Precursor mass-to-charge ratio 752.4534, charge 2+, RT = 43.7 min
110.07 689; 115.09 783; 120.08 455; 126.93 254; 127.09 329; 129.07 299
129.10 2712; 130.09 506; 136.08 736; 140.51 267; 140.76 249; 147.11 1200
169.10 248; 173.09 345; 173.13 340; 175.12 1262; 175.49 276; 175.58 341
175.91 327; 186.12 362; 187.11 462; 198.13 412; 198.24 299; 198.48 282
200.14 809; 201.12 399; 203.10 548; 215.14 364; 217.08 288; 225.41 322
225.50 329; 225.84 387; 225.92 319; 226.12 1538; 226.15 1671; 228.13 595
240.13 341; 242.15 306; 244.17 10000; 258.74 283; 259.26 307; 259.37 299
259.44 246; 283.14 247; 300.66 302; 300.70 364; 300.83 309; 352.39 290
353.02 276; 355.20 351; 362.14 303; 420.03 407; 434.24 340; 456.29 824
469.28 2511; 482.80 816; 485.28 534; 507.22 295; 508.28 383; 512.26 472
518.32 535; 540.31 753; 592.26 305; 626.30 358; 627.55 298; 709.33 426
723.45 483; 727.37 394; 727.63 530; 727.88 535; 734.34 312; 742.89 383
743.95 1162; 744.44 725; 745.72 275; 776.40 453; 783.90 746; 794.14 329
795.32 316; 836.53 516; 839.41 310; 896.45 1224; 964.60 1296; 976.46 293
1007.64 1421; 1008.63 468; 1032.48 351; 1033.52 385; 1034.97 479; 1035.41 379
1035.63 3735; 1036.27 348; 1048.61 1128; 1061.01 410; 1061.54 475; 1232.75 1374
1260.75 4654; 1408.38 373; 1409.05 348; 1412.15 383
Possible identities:
  SVLRPAVLQAPQPK (prob. 99%)
Mods: none | Elemental formula: C68H118N20O18 | Share of listed intensity explained: 54% | Backbone bonds with an ion: 8 of 13 | Protein: Ran-binding protein 3 (RANBP3, Q9H6Z4) | Precursor neutral mass: 1502.892 Da
Peak assignments:
- 244.17: y2
- 1260.75: b12
- 1035.63: b10
- 129.10: y1-H2O
- 469.28: y4
- 226.15: y2-H2O
- 226.12: internal PQ
- 1232.75: a12
- 964.60: b9
- 147.11: y1
- 743.95: prec-NH3 2+
- 1048.61: y10
- 456.29: b4
- 482.80: b9 2+
- 540.31: y5
- 518.32: b10 2+
- 836.53: b8
- 130.09: y1-NH3
- 723.45: b7
- 187.11: b2
- 355.20: y3-NH3
- 242.15: internal LQ
- 169.10: b2-H2O

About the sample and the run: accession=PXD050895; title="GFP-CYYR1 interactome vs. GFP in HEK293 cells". organism=Homo sapiens. Experimental condition: strain: HEK293; material: cell lysate; extract: GFP-Trap affinity pull-down. For digestion, trypsin was used. The measurements used Q Exactive HF-X as the mass spectrometer and HCD for fragmentation.